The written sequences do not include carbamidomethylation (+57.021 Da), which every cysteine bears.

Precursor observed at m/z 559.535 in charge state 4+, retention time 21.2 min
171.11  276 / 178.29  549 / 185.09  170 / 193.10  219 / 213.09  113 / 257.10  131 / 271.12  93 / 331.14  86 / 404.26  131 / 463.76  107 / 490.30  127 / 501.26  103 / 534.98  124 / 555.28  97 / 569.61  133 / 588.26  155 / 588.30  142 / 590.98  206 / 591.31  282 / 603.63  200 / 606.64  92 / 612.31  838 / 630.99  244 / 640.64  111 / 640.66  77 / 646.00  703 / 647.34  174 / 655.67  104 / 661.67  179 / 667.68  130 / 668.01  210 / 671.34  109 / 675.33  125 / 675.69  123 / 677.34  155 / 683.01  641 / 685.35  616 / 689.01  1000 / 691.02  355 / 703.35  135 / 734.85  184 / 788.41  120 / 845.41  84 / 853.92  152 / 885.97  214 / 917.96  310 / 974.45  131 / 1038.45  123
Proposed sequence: GLETPLRPPVHEM(ox)DNETRK
Posterior probability: 90%
Formula: C94H155N29O32S | Theoretical neutral mass: 2234.1114 Da | Explained intensity: 41% | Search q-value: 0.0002 | Protein: GTP cyclohydrolase 1 (folE, P0A6T7) | Taxon: Escherichia coli
Ion assignments: y17+++ (689.01), y15+++ (612.31), y16+++ (646.00), y15++ (917.96), b2+ (171.11), y15-CH4SO++ (885.97), y12++ (734.85), y5+ (647.34), y9++ (588.26), y8-CH4SO+ (974.45), y3+ (404.26), y8+ (1038.45), prec-NH3++++ (555.28), y7-CH4SO+ (845.41)

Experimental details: The material is from Escherichia coli. Recorded for this sample: run type: fraction series; strain: K12; material: affinity pull-down eluate from cell lysate; genotype: SPA-tagged nusG; treatment: anti-FLAG pull-down, bait NusG; extract: sulfo-SDA crosslinked tryptic peptides, peptide size exclusion fraction; fraction: SEC fraction 08. The protein sample was treated with trypsin for digestion. Recorded on Orbitrap Fusion Lumos.